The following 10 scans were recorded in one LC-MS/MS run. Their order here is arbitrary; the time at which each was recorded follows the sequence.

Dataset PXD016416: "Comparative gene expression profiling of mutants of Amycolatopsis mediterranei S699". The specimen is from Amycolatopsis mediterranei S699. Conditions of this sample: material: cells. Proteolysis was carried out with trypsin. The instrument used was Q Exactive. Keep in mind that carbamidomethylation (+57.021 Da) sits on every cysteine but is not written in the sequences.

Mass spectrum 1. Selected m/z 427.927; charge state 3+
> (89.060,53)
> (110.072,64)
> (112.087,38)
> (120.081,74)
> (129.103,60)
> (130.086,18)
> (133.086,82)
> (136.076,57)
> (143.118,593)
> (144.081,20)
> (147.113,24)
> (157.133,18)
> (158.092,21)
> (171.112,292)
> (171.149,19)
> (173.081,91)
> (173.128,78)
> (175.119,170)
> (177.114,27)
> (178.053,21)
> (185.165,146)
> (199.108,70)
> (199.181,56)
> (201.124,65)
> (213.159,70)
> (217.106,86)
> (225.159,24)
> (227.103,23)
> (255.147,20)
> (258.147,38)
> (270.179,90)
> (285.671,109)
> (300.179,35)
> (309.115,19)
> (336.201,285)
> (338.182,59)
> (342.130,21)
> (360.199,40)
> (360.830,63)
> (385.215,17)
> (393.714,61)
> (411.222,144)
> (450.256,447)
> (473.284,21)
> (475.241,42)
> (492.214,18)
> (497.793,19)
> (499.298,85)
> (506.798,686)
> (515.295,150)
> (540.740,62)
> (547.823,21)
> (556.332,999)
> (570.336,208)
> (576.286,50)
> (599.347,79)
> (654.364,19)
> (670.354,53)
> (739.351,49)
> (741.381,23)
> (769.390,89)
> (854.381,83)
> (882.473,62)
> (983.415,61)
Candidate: AVVLIDRPGVSR
Posterior probability: 99%
Annotated peaks:
  175.12 y1+
  515.30 y5+
  258.15 y5++
  336.20 y6++
  393.71 y7++
  450.26 y8++
  506.80 y9++
  556.33 y10++
  171.11 b2+
  270.18 b3+
  158.09 y1-NH3+
  654.36 y6-NH3+
  769.39 y7-NH3+
  882.47 y8-NH3+
  497.79 y9-H2O++
  547.82 y10-NH3++
  143.12 a2+
  185.17 int VL-CO
  213.16 int VL
  112.09 R-NH3 immonium
Likely also present: LSPEDYTHYR, charge 3, m/z 427.54; its peaks: b2+ 201.12, y2+ 338.18, y3+ 475.24, y4+ 576.29, y5+ 739.35, y6+ 854.38, y7+ 983.42
Elution time: 34.1 minutes

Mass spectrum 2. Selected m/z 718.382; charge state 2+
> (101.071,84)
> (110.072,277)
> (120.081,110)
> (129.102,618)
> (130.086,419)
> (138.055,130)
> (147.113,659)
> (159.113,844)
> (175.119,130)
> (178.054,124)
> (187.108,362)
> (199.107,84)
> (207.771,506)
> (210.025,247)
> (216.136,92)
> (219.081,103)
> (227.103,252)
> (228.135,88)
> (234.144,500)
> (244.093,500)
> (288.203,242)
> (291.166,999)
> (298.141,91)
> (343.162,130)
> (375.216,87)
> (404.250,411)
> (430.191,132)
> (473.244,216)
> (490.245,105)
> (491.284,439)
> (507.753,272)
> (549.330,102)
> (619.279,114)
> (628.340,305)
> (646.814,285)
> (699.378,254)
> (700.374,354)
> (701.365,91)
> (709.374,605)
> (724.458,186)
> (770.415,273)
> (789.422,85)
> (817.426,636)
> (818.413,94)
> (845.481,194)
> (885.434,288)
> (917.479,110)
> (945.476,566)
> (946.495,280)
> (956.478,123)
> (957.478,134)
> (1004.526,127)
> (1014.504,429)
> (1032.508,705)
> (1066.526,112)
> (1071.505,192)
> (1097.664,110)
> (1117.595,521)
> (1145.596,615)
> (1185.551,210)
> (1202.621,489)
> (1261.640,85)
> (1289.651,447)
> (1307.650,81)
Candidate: AFRDEVVQSIGSK
Posterior probability: 99%
Annotated peaks:
  147.11 y1+
  234.14 y2+
  291.17 y3+
  404.25 y4+
  491.28 y5+
  375.22 b3+
  490.25 b4+
  619.28 b5+
  817.43 b7+
  945.48 b8+
  473.24 b8++
  1032.51 b9+
  1145.60 b10+
  1202.62 b11+
  1289.65 b12+
  129.10 y1-H2O+
  130.09 y1-NH3+
  216.14 y2-H2O+
  1014.50 b9-H2O+
  507.75 b9-H2O++
  789.42 a7+
  917.48 a8+
  1117.60 a10+
  709.37 p-H2O++
  228.14 int VQ
  101.07 Q immonium
  120.08 F immonium
Elution time: 36.1 minutes

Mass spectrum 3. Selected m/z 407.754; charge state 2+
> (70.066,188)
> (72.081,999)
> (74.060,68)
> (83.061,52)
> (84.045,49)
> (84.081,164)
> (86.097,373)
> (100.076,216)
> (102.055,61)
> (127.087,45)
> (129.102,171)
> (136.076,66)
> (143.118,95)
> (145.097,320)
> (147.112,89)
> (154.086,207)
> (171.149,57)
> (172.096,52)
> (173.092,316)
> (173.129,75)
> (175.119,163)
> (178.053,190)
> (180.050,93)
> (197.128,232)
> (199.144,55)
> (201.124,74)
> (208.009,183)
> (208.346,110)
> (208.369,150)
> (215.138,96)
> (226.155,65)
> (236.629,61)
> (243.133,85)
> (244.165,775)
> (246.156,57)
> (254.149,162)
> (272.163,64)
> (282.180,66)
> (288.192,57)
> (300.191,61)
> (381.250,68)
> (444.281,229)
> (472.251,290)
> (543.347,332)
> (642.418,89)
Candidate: ATVVTVPK
Posterior probability: 99%
Annotated peaks:
  147.11 y1+
  244.17 y2+
  444.28 y4+
  543.35 y5+
  642.42 y6+
  173.09 b2+
  272.16 b3+
  129.10 y1-H2O+
  226.16 y2-H2O+
  254.15 b3-H2O+
  145.10 a2+
  171.15 int VV-CO
  173.13 int TV-CO
  197.13 int VP
  199.14 int VV
  201.12 int TV
  282.18 int TVV-H2O
  300.19 int TVV
  70.07 P immonium
  72.08 V immonium
  74.06 T immonium
  84.08 K-NH3 immonium
Elution time: 28.9 minutes

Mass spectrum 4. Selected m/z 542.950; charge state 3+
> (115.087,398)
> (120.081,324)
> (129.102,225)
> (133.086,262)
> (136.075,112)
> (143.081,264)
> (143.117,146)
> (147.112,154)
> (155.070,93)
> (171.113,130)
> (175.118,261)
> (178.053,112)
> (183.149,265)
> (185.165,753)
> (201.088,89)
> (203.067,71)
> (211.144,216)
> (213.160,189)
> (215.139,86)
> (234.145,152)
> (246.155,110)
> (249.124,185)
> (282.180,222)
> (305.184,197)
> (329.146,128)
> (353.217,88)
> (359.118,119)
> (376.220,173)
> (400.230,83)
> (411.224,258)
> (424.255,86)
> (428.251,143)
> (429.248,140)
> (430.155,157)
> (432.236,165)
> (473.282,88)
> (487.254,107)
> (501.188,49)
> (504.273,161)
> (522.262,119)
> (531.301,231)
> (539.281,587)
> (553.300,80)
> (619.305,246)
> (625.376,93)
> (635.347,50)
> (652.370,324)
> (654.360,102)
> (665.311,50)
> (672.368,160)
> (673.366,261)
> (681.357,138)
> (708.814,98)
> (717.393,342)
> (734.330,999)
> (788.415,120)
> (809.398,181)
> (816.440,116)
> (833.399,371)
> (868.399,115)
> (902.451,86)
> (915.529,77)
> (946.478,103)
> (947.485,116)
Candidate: AAPLAEQLVDDQAASK
Posterior probability: 99%
Annotated peaks:
  147.11 y1+
  234.15 y2+
  305.18 y3+
  376.22 y4+
  504.27 y5+
  619.31 y6+
  734.33 y7+
  833.40 y8+
  946.48 y9+
  143.08 b2+
  353.22 b4+
  424.26 b5+
  553.30 b6+
  681.36 b7+
  129.10 y1-H2O+
  487.25 y5-NH3+
  115.09 a2+
  282.18 int APL
  329.15 int AEQ
  359.12 int DDQ
  411.22 int PLAE
  430.16 int DDQA
  539.28 int PLAEQ
  652.37 int PLAEQL
  947.49 y9+ 13C
Elution time: 40.9 minutes

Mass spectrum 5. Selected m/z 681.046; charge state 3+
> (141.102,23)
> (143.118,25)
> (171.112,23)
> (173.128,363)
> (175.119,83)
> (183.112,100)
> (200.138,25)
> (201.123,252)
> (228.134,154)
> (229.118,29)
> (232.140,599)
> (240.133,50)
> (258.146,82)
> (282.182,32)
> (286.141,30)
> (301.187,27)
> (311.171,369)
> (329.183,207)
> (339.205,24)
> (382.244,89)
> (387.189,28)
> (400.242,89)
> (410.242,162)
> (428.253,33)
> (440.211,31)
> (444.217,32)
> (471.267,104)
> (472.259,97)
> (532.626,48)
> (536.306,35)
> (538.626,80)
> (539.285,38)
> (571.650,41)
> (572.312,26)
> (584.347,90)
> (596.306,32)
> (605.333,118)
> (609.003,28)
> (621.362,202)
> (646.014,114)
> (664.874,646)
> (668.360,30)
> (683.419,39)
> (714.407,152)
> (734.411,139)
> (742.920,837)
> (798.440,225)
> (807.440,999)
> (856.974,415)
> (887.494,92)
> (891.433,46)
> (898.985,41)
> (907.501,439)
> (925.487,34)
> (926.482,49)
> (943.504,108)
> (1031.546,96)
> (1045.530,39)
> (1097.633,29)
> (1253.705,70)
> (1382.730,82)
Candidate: AGVTVEGVSGLKPVFRPDGR
Posterior probability: 99%
Annotated peaks:
  175.12 y1+
  232.14 y2+
  444.22 y4+
  943.50 y8+
  472.26 y8++
  536.31 y9++
  621.36 y11++
  664.87 y12++
  714.41 y13++
  742.92 y14++
  807.44 y15++
  856.97 y16++
  907.50 y17++
  605.33 y17+++
  228.13 b3+
  329.18 b4+
  428.25 b5+
  926.48 y8-NH3+
  734.41 y14-NH3++
  798.44 y15-H2O++
  898.99 y17-NH3++
  311.17 b4-H2O+
  410.24 b5-H2O+
  539.29 b6-H2O+
  596.31 b7-H2O+
  200.14 a3+
  301.19 a4+
  143.12 int GL-CO
  171.11 int GL
  173.13 int VT-CO
  183.11 int VT-H2O
  201.12 int VT
  229.12 int VE
  240.13 int GVT-H2O
  258.15 int GVT
  286.14 int VEG
  387.19 int TVEG
Elution time: 41.0 minutes

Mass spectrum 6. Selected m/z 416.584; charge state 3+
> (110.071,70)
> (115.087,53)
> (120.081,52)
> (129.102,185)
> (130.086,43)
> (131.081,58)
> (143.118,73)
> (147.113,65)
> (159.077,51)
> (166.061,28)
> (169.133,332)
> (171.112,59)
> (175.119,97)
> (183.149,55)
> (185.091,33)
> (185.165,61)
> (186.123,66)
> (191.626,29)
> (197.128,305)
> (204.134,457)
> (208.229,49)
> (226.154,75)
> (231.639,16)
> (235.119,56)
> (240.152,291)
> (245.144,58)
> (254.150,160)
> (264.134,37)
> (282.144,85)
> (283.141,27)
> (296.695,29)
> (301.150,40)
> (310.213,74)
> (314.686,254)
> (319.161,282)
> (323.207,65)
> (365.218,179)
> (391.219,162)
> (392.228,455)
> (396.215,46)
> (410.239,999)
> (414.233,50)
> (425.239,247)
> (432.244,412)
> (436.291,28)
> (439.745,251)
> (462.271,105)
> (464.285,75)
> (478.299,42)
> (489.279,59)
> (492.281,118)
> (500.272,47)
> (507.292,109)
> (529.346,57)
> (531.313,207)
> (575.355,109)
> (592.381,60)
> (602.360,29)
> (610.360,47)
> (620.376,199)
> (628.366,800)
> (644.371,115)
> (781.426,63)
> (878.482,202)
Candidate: KPPSPLPVLDGK
Posterior probability: 99%
Annotated peaks:
  147.11 y1+
  204.13 y2+
  319.16 y3+
  432.24 y4+
  531.31 y5+
  628.37 y6+
  314.69 y6++
  226.15 b2+
  323.21 b3+
  410.24 b4+
  507.29 b5+
  254.15 b5++
  620.38 b6+
  129.10 y1-H2O+
  130.09 y1-NH3+
  186.12 y2-H2O+
  301.15 y3-H2O+
  414.23 y4-H2O+
  610.36 y6-H2O+
  392.23 b4-H2O+
  489.28 b5-H2O+
  245.14 b5-H2O++
  602.36 b6-H2O+
  592.38 a6+
  169.13 int PV-CO
  185.09 int PS
  197.13 int PV
  264.13 int PPS-H2O
  282.14 int PPS
  310.21 int LPV
  425.24 int PVLD
  492.28 int PPSPL
Likely also present: TGIVPHDQLLR, charge 3, m/z 416.91; its peaks: b2+ 159.08, y1+ 175.12, y4+ 529.35, y5+ 644.37, y6+ 781.43, y7+ 878.48
Elution time: 35.8 minutes

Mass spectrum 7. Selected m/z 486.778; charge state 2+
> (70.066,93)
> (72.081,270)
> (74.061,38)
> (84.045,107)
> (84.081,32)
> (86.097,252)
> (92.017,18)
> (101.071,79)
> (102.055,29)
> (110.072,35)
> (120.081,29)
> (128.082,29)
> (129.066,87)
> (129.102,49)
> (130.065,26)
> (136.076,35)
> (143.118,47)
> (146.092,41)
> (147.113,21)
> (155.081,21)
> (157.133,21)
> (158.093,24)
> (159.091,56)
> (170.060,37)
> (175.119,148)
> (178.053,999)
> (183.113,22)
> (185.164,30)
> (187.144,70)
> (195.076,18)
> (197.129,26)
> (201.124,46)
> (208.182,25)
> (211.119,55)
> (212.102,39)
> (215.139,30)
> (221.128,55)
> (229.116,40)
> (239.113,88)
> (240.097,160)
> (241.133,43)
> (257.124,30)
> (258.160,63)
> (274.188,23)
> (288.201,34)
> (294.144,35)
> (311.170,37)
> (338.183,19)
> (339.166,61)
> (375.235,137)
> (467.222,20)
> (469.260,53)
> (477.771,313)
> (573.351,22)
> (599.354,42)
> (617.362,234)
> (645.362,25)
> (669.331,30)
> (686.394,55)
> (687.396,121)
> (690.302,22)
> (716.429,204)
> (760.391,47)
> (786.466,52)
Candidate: QQVELSLR
Posterior probability: 99%
Annotated peaks:
  175.12 y1+
  288.20 y2+
  375.24 y3+
  617.36 y5+
  716.43 y6+
  257.12 b2+
  158.09 y1-NH3+
  599.35 y5-H2O+
  239.11 b2-H2O+
  240.10 b2-NH3+
  338.18 b3-H2O+
  339.17 b3-NH3+
  467.22 b4-H2O+
  101.07 a1+
  477.77 p-H2O++
  183.11 int LS-H2O
  201.12 int LS
  229.12 int VE
  72.08 V immonium
  84.05 E-H2O immonium
  86.10 L/I immonium
  102.06 E immonium
Elution time: 34.3 minutes

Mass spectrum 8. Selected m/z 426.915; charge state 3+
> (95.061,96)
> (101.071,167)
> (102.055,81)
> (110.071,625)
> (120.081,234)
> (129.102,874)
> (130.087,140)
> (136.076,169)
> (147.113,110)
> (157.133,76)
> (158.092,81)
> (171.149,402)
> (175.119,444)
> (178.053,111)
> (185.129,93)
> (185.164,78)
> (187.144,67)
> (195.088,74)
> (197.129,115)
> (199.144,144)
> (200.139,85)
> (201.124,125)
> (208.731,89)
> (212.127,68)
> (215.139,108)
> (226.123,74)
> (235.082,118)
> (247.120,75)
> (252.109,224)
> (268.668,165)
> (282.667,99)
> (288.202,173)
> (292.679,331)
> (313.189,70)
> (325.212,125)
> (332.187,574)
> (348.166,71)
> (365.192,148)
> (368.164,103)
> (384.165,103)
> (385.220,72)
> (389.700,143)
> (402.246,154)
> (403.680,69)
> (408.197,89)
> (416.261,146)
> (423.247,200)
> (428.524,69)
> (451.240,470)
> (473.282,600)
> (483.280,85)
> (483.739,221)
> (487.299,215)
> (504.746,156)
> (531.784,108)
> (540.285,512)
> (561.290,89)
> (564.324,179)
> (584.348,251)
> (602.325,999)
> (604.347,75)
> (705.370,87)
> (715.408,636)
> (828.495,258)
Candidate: AKNHLLEANLR
Posterior probability: 99%
Annotated peaks:
  175.12 y1+
  288.20 y2+
  402.25 y3+
  473.28 y4+
  602.33 y5+
  715.41 y6+
  828.50 y7+
  483.28 y8++
  604.35 y10++
  200.14 b2+
  451.24 b4+
  226.12 b4++
  564.32 b5+
  282.67 b5++
  158.09 y1-NH3+
  385.22 y3-NH3+
  531.78 y9-NH3++
  423.25 a4+
  252.11 int NH
  365.19 int NHL
  102.06 E immonium
  110.07 H immonium
Elution time: 30.5 minutes

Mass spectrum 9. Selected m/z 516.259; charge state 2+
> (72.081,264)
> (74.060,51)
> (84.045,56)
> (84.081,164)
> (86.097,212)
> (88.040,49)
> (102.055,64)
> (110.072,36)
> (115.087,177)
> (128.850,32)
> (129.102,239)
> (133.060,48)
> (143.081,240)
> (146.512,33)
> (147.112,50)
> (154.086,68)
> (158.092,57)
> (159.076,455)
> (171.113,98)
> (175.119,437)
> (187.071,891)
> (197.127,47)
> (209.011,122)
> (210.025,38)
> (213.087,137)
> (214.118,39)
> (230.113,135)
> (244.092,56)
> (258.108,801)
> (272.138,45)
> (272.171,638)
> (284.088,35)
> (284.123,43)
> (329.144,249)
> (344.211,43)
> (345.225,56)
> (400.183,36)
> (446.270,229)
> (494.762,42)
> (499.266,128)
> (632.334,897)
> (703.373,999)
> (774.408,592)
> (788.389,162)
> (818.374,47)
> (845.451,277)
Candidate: DAAAAGETAVR
Posterior probability: 99%
Annotated peaks:
  175.12 y1+
  345.23 y3+
  446.27 y4+
  632.33 y6+
  703.37 y7+
  774.41 y8+
  845.45 y9+
  187.07 b2+
  258.11 b3+
  329.14 b4+
  400.18 b5+
  158.09 y1-NH3+
  88.04 a1+
  159.08 a2+
  230.11 a3+
  115.09 int AA-CO
  143.08 int AA
  171.11 int AV
  214.12 int AAA
  72.08 V immonium
  74.06 T immonium
  84.05 E-H2O immonium
  102.06 E immonium
Elution time: 28.5 minutes

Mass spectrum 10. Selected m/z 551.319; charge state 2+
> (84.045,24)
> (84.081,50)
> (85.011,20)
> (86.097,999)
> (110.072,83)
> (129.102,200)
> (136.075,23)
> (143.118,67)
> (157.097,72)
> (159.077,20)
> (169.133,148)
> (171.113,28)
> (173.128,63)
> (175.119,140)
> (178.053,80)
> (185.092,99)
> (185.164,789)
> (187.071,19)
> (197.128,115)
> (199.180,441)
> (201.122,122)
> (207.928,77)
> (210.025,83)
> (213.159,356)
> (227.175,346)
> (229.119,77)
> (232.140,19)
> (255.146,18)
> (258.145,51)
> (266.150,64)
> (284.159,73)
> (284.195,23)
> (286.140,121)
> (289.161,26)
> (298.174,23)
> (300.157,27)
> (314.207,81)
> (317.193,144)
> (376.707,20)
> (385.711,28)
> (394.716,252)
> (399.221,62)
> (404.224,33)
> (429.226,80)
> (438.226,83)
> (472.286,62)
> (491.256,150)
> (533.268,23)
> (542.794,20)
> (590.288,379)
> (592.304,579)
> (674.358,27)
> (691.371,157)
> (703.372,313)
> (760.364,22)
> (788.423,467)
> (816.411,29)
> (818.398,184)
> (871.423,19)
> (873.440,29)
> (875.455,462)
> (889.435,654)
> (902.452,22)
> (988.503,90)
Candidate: LLSPVTSTAGR
Posterior probability: 99%
Annotated peaks:
  175.12 y1+
  232.14 y2+
  404.22 y4+
  491.26 y5+
  592.30 y6+
  691.37 y7+
  788.42 y8+
  394.72 y8++
  875.46 y9+
  227.18 b2+
  314.21 b3+
  385.71 y8-H2O++
  429.23 y9-H2O++
  199.18 a2+
  157.10 int SP-CO
  169.13 int PV-CO
  173.13 int LS-CO
  185.09 int SP
  197.13 int PV
  201.12 int LS
  266.15 int SPV-H2O
  284.16 int SPV
  298.17 int LSP
  86.10 L/I immonium
Likely also present: LVADLGTDAAR, charge 2, m/z 551.30; its peaks: b2+ 213.16, b3+ 284.20, y3+ 317.19, b4+ 399.22, y5+ 533.27, y6+ 590.29, y7+ 703.37, y8+ 818.40, y9+ 889.44, y10+ 988.50
Elution time: 39.4 minutes